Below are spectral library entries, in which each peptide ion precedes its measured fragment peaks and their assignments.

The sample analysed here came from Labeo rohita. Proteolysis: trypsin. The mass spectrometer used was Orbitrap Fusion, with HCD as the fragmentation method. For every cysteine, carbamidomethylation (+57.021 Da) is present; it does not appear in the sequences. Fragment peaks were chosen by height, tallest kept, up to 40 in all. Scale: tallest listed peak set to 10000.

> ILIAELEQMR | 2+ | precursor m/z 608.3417
989.50[10000] "y8"
876.42[9878] "y7"
199.18[8135] "a2"
227.17[7026] "b2"
805.38[4158] "y6"
136.07[3838]
676.34[2832] "y5"
563.26[1530] "y4"
1102.57[1482]
249.16[1425]
173.47[1333]
129.10[1326]
1004.57[1201]
120.08[1165]
185.16[1164]
175.12[1141] "y1"
340.26[1037] "b3"
159.09[920]
434.22[918] "y3"
185.13[875] "internal-IA"
939.43[801]
147.11[786]
1103.59[786]
157.13[762] "internal-IA-CO"
427.25[723] "internal-LIAE"
314.17[717] "internal-IAE"
735.45[698]
213.16[618]
857.50[616]
811.37[595]
306.16[588] "y2"
333.19[577]
600.85[552]
586.35[552]
278.11[542]
699.44[490]
922.40[480]
800.37[468]
675.39[441]
461.21[431]
Confidence: firm

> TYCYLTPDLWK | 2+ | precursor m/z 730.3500
237.12[10000] "a2"
901.49[8096]
1029.55[7725]
298.14[7148]
173.47[5518]
1143.63[5151]
658.35[4822] "y5"
129.10[4214] "y1-H2O"
175.12[3699]
772.45[3684]
1012.53[3516]
288.20[3457]
316.15[3303]
759.40[3291] "y6"
1090.48[3237]
417.24[3164]
133.04[3157] "Imm-C(cam)"
259.09[3127]
643.40[3113]
986.49[3071]
1195.57[3049] "y9"
1142.63[2986]
1035.54[2925] "y8"
136.07[2668] "Imm-Y"
187.11[2639]
872.47[2571] "y7"
296.11[2546]
169.10[2502]
530.33[2498]
265.12[2281] "b2"
256.16[2280]
1272.67[2098]
333.19[2076] "y2"
157.10[2074]
675.32[2039]
217.08[2003]
710.35[1925]
159.11[1923]
102.05[1868]
324.10[1851]
Confidence: firm

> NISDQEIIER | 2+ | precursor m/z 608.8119
989.48[10000] "y8"
200.14[8745] "a2"
173.47[2568]
129.10[2300]
175.12[1746] "y1"
787.42[1581] "y6"
136.07[1515]
228.13[1514] "b2"
902.45[1335] "y7"
523.76[1122]
1112.56[1000]
147.11[955]
120.08[926]
199.18[922] "internal-II-CO"
183.11[908] "internal-IS-H2O"
487.27[849]
155.12[803]
417.24[801] "y3"
659.37[761] "y5"
876.46[656]
600.31[641]
530.33[592] "y4"
215.14[576]
673.33[554]
304.16[540] "y2"
141.10[519]
1113.54[517]
510.26[516]
201.12[491] "internal-IS"
460.16[465] "internal-SDQE"
130.09[463]
770.40[452] "y6-NH3"
958.46[396]
102.05[386] "Imm-E"
557.28[381]
227.17[372] "internal-II"
110.07[358]
200.12[354]
875.42[352]
946.47[350]
Confidence: firm

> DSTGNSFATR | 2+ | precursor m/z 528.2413
752.36[10000] "y7"
581.30[5078] "y5"
853.41[4023] "y8"
175.07[3430] "a2"
695.34[3323] "y6"
347.20[2957] "y3"
494.27[2886] "y4"
304.16[2544]
286.10[2280] "b3-H2O"
209.14[2120]
175.12[2024] "y1"
129.10[1903]
237.13[1746]
203.06[1731] "b2"
548.23[1616]
418.20[1565] "y8-H2O(2+)"
276.16[1498] "y2"
818.45[1407]
110.07[1401]
647.29[1373]
735.34[1289] "y7-NH3"
157.06[1203]
185.05[1063] "b2-H2O"
173.47[981]
678.31[959] "y6-NH3"
268.09[837]
240.10[827]
619.34[803]
159.07[793] "internal-TG"
409.69[744]
255.11[740]
399.66[726]
390.19[690]
130.05[653]
343.12[635] "b4-H2O"
836.38[605] "y8-NH3"
419.19[590]
819.45[585]
204.13[584]
258.11[560]
Confidence: firm

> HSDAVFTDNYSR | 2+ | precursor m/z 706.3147
110.07[10000] "Imm-H"
173.47[8645]
300.15[8334]
697.30[6827] "prec-H2O(2+)"
1274.55[6074] "y11"
225.10[5373] "b2"
185.16[4577]
1187.51[4488] "y10"
902.39[4141] "y7"
406.21[3886]
282.14[3629]
539.25[3539] "y4"
275.17[2738]
213.16[2685]
900.90[2621]
129.10[2462]
510.23[2082] "b5"
1072.50[2009] "y9"
411.16[1984] "b4"
1001.46[1943] "y8"
431.19[1910]
258.14[1902]
815.85[1725]
175.12[1609] "y1"
688.33[1588]
755.34[1573]
147.11[1510]
340.12[1481] "b3"
901.39[1458]
585.31[1420]
482.23[1414] "a5"
197.10[1368] "a2"
143.12[1270]
1285.54[1174]
865.38[1134]
156.08[1119]
1259.51[1082]
260.10[1052]
257.16[1038]
807.33[1007]
Confidence: firm

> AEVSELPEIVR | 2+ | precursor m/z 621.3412
613.36[10000] "y5"
942.52[9546] "y8"
201.09[7959] "b2"
726.45[3999] "y6"
1041.59[3831] "y9"
173.09[3511] "a2"
855.49[2905] "y7"
136.07[1760]
199.18[1597]
227.17[1558]
175.12[1401] "y1"
795.42[1354]
300.15[1348] "b3"
173.48[1287]
298.14[1194] "internal-EVS-H2O"
120.08[1060]
692.81[953]
155.08[927]
173.46[892]
953.49[891]
187.11[870] "internal-VS"
615.35[814]
201.12[811]
932.53[775]
217.08[750] "internal-SE"
129.10[731]
316.15[701] "internal-EVS"
387.27[680] "y3"
931.53[679]
1002.51[666]
498.22[620] "b5-H2O"
238.12[613]
1016.48[596]
330.16[594] "internal-SEL"
596.34[591] "y5-NH3"
102.05[579] "Imm-E"
173.13[550]
387.19[543] "b4"
274.19[509] "y2"
866.46[468]
Confidence: firm